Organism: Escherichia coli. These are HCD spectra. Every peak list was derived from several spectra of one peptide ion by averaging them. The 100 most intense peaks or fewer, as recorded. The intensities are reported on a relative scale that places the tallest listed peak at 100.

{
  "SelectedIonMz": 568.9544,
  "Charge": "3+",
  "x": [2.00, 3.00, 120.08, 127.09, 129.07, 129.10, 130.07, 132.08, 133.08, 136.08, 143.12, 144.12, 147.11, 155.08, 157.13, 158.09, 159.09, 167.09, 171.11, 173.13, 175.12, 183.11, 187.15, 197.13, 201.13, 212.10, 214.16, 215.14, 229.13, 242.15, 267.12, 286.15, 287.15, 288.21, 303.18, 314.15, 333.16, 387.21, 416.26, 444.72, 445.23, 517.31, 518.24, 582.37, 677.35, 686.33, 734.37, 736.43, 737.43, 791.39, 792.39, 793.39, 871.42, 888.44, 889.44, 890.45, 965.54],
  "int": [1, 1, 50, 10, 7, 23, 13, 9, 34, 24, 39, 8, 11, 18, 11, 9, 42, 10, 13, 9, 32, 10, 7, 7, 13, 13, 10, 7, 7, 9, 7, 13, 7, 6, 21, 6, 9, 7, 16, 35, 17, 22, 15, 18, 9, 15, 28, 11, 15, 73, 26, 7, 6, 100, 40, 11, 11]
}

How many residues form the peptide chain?
It contains 17 residues.

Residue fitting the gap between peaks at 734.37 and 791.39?
Gap 57.02: glycine (G), residue mass 57.02.

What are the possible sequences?
FGQGQVSLPGGC[Carbamidomethyl]TIGAR [0.99]

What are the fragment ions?
immonium F 120.08
internal-PG-CO 127.09
internal-GA 129.07
internal-IG-CO 143.12
internal-IG-CO isotope 144.12
internal-PG 155.08
y1-NH3 158.09
internal-IG 171.11
internal-SL-CO 173.13
y1 175.12
internal-SL-H2O 183.11
internal-TI-CO 187.15
internal-TI-H2O 197.13
internal-SL 201.13
internal-PGG 212.10
internal-TI 215.14
y2-NH3 229.13
internal-IGA 242.15
y3 303.18
internal-QGQ 314.15
b3 333.16
y4 416.26
y9^2+ 444.72
y9^2+ isotope 445.23
y5 517.31
b5 518.24
y6 677.35
b7-H2O 686.33
y7 734.37
y8 791.39
y8 isotope 792.39
y8 2nd isotope 793.39
y9-NH3 871.42
y9 888.44
y9 isotope 889.44
y9 2nd isotope 890.45